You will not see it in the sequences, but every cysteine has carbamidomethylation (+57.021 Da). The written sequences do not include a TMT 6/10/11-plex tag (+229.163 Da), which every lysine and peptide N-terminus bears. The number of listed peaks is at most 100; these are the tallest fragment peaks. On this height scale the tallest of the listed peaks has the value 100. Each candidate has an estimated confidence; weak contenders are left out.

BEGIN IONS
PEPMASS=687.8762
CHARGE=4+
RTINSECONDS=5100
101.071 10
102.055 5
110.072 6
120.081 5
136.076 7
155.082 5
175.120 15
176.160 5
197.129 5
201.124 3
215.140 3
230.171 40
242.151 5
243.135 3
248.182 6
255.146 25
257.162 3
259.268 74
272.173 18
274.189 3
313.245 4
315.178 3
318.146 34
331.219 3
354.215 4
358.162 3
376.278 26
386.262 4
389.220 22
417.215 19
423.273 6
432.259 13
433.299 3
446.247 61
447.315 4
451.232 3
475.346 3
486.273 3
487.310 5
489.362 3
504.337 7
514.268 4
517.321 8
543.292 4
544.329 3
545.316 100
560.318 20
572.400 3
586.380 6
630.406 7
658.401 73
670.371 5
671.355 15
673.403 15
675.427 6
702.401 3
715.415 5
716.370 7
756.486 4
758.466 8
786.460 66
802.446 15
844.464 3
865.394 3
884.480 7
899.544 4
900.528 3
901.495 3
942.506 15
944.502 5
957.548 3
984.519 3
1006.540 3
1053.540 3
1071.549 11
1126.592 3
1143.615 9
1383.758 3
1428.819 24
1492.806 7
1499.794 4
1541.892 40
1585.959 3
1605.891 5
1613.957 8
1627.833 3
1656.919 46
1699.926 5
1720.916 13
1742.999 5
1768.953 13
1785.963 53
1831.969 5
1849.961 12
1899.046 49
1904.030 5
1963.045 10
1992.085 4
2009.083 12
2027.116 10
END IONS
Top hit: TDVLQLEDLKEGM(ox)ELQGTVR (confidence 99%)
Calculated mass: 2747.4781 Da
Share of listed intensity explained: 62%
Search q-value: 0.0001
Source protein: Uncharacterized protein YdcI (ydcI, O31489)
Residues: 638-657
Residues whose order the peaks leave open: G12-M13, G17-T18
Annotated peaks:
immonium Q: 101.071
immonium E: 102.055
y1: 175.120
whole tag: 230.171
y2-NH3: 257.162
y2: 274.189
b1: 331.219
int. LED: 358.162
y4: 432.259
b2: 446.247
a3: 517.321
y5-NH3: 543.292
int. KEG: 544.329
b3: 545.316
y5: 560.318
int. DLK: 586.380
a4: 630.406
b4: 658.401
y6: 673.403
a5: 758.466
b5: 786.460
y7: 802.446
b6: 899.544
y9-CH4SO: 942.506
y10-CH4SO: 1071.549
b8-NH3: 1126.592
b8: 1143.615
y11: 1492.806
y12-CH4SO: 1541.892
a10: 1585.959
y12: 1605.891
b10: 1613.957
y13-CH4SO: 1656.919
y13: 1720.916
b11: 1742.999
y14-CH4SO: 1785.963
y14: 1849.961
y15-CH4SO: 1899.046
y15: 1963.045
y16-CH4SO: 2027.116

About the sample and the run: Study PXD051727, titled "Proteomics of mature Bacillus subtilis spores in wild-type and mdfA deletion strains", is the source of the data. This sample is of Bacillus subtilis PY79 origin. Digestion protease: trypsin. For these measurements the instrument was Orbitrap Fusion.